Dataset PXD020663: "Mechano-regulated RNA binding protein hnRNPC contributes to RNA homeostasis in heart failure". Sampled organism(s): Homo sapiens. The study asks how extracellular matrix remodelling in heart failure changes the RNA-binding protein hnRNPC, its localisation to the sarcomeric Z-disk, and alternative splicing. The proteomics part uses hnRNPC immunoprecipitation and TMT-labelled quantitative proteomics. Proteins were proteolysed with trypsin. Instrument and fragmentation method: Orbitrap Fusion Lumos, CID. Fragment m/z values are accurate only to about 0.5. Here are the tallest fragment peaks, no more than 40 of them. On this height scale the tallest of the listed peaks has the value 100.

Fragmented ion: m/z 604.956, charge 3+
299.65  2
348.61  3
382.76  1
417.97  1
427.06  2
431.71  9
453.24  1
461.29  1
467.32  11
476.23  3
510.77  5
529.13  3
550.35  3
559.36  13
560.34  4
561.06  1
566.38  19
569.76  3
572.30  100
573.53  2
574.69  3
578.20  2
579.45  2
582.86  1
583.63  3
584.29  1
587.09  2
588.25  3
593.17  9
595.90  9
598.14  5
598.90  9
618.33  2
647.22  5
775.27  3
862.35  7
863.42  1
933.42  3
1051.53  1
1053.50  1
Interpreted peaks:
647.22	y6
862.35	y8
431.71	y8²⁺
933.42	y9
467.32	y9²⁺
559.36	y11²⁺
529.13	b2
476.23	b6²⁺
583.63	b8²⁺
550.35	y11-H2O²⁺
598.14	b3-H3PO4
427.06	b6-H3PO4²⁺
574.69	b8-H2O²⁺
618.33	b9-H2O²⁺
572.30	prec-H3PO4³⁺
598.90	prec-H2O³⁺
863.42	y8 iso1
Peptide: (tmtpro)-SHS(ph)PSASQSGSQLR - moderate, 80%; or (tmtpro)-S(ph)HSPSASQSGSQLR - very low, 15%
Source protein: LIM domain only protein 7 (LMO7, Q8WWI1)
Species: Homo sapiens